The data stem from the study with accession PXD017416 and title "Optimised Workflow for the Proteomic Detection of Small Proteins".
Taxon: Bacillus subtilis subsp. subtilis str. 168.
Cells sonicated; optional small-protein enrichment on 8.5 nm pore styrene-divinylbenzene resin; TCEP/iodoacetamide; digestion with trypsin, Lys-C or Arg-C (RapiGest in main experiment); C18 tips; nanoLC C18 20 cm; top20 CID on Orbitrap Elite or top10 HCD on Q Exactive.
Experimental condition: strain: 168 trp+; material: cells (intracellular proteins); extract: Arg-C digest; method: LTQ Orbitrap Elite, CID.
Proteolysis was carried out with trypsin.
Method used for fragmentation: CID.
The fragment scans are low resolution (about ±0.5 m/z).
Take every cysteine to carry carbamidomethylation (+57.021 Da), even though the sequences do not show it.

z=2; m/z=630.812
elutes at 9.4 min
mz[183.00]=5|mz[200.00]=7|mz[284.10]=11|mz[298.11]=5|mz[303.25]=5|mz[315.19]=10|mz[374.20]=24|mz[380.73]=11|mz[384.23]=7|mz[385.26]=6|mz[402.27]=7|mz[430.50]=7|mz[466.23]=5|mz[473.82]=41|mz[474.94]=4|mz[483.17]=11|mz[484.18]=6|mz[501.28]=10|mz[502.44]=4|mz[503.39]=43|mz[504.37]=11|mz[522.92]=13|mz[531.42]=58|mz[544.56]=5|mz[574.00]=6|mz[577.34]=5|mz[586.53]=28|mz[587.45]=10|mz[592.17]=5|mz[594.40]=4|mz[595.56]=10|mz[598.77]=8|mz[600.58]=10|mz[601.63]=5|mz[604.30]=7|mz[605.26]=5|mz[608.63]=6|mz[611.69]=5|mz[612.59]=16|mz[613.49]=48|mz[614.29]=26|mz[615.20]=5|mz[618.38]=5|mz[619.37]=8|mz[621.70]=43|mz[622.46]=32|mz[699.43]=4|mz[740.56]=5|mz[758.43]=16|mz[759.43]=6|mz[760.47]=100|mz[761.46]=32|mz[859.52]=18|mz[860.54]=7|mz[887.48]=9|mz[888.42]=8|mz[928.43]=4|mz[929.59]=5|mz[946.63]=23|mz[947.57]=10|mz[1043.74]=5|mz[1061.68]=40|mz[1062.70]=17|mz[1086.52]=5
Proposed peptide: AQDSVKEEAQR
Reliability: confident, 99%
Alternative assignments: none in contention
Modifications: none; Molecular formula: C50H85N17O21; Monoisotopic mass: 1259.6106 Da; Intensity explained: 67%; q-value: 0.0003; Protein match: Small ribosomal subunit protein uS2 (rpsB, P21464); Residues: 76-86; Protein's organism: Bacillus subtilis; Observed mass: 1259.609 Da; Peptide ends: one end was not made by the enzyme; Residues whose order the peaks leave open: K6-E7
Peaks accounted for:
298.11,b3-NH3
303.25,y2
315.19,b3
374.20,y3 or a4
380.73,y6++
384.23,b4-H2O
402.27,b4
430.50,y7++
473.82,y8++
501.28,b5
502.44,b5 isotope
503.39,y4
504.37,y4 isotope
531.42,y9++
586.53,y10-H2O++
595.56,y10++
621.70,p-H2O++
740.56,b7-H2O
758.43,b7
759.43,b7 isotope
760.47,y6
761.46,y6 isotope
859.52,y7
860.54,y7 isotope
887.48,b8
929.59,y8-NH3
946.63,y8
947.57,y8 isotope
1061.68,y9
1062.70,y9 isotope
1086.52,b10